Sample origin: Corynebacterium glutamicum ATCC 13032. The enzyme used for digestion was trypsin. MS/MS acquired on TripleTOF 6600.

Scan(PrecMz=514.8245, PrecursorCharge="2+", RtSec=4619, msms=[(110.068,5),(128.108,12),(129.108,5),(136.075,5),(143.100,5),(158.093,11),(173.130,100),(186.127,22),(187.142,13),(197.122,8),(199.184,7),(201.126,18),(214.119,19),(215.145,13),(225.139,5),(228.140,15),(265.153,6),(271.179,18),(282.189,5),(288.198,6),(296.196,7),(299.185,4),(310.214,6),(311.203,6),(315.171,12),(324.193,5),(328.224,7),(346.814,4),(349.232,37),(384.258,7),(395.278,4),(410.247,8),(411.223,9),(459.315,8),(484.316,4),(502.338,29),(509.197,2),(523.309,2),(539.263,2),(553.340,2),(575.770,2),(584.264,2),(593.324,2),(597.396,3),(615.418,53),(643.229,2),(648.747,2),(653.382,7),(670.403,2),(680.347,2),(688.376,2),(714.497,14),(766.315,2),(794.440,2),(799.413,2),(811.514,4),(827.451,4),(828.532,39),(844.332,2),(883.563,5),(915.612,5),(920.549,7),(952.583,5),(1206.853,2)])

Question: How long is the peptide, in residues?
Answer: Number of residues: 9.

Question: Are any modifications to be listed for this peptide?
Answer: No, none to report.

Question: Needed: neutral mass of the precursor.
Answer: Neutral mass: 1027.634 Da; formula: (m/z − 1.00728) × 2.

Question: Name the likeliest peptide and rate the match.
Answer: SLNVITLLR (confidence 0.99)

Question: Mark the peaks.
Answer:
* 288.198 = y2
* 502.338 = y4
* 615.418 = y5
* 714.497 = y6
* 828.532 = y7
* 201.126 = b2
* 315.171 = b3
* 158.093 = y1-NH3
* 271.179 = y2-NH3
* 384.258 = y3-NH3
* 484.316 = y4-H2O
* 597.396 = y5-H2O
* 349.232 = y6-NH3(2+)
* 811.514 = y7-NH3
* 173.130 = a2
* 214.119 = NV internal
* 310.214 = ITL-H2O internal
* 328.224 = ITL internal